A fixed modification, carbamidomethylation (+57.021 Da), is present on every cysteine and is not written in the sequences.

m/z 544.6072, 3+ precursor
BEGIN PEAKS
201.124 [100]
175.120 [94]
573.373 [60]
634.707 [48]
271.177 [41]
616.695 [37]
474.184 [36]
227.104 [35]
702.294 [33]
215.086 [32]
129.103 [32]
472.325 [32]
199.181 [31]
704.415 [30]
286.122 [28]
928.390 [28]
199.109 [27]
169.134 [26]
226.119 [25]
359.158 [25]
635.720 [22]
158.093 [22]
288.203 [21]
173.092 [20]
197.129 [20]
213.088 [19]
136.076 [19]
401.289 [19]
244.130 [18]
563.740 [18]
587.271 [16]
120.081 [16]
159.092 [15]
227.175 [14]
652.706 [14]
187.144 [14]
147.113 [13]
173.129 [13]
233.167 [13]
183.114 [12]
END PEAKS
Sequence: DIKDDDPEMTAIIR
Assignment confidence: 0.98
PTMs: none
Elemental formula: C68H114N18O26S
Cleavages seen: 8 of 13
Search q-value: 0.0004
Stretches of unproven order: D1-D5, P7-E8
Peak assignments: 158.093: y1-NH3; 173.092: internal TA; 175.120: y1; 199.109: internal PE-CO; 199.181: internal II-CO; 201.124: a2; 213.088: internal DP; 227.104: internal PE; 227.175: internal II; 244.130: internal KD; 271.177: y2-NH3; 288.203: y2; 359.158: internal KDD; 401.289: y3; 472.325: y4; 474.184: internal KDDD; 573.373: y5; 587.271: b5; 702.294: b6; 704.415: y6; 928.390: b8

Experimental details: organism=Mytilus galloprovincialis. Marine mussels were exposed for 3 days to benzo[a]pyrene, fullerene (nC60) or mixtures of benzo[a]pyrene with 1 mg/L nC60, against a DMSO vehicle control, to study the interaction of the two contaminants. Label-free shotgun proteomics of digestive gland tissue (3 pooled mussels per replicate) was used alongside DNA damage biomarkers and chemical uptake measurements. Recorded for this sample: material: digestive gland. The peptides come from proteins digested with trypsin. Instrument: LTQ Orbitrap Velos.